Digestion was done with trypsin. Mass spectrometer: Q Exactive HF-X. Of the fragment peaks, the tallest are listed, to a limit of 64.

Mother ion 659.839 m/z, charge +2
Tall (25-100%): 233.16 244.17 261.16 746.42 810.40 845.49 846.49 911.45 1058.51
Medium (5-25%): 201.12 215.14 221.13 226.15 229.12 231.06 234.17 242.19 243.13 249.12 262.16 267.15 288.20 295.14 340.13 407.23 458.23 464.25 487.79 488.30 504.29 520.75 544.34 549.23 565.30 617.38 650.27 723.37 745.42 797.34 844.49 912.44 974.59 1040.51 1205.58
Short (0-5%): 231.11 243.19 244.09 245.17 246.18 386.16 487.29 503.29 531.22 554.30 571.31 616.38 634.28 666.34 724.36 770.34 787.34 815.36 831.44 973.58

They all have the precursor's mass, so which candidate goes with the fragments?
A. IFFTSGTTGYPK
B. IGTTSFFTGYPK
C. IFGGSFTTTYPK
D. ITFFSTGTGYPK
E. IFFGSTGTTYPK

The answer is IFFTSGTTGYPK, option A. Matching b and y ions: 12 for A, 6 for B, 6 for C, 9 for D and 8 for E.

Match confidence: very high
Annotated peaks: 244.17: y2; 261.16: b2; 407.23: y3; 464.25: y4; 520.75: y10-18(2+); 565.30: y5; 666.34: y6; 723.37: y7; 810.40: y8; 911.45: y9; 912.44: b9; 1040.51: y10-18; 1058.51: y10; 1205.58: y11